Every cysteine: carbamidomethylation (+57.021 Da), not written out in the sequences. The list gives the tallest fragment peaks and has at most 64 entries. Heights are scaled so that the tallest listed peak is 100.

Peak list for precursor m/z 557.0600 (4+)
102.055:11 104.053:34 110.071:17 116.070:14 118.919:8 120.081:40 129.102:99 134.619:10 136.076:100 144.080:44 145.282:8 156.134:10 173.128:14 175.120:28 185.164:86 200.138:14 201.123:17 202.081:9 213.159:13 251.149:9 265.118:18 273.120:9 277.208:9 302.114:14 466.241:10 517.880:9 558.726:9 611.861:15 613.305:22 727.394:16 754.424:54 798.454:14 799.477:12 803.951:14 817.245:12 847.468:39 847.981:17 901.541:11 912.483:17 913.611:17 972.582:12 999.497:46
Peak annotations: 175.12 is y1 +R, 901.54 is y7, 972.58 is y8 +A, 611.86 is y10(2+) +HL, 754.42 is y13(2+) +GID, 803.95 is y14(2+) +V, 847.47 is y15(2+) +S, 213.16 is b2 +VI, 185.16 is a2, 102.06 is immonium E, 104.05 is immonium M, 110.07 is immonium H
Proposed peptide: VISTMSVGIDHLALDEIKKR
Confidence in the match: highly likely
Could also be: none
Monoisotopic mass: 2224.2249 Da; Error: -6.3 ppm; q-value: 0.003; Measured neutral mass: 2224.211 Da; Order taken from the database: V1-I2, S3-M5, G8-D10, H11-L12, L14-K19

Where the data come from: Biological source: Homo sapiens. Sample details: run type: fraction series; material: kidney cortex biopsy, pooled; fraction: gel slice 16. Enzyme: trypsin. Data were collected on Q Exactive HF.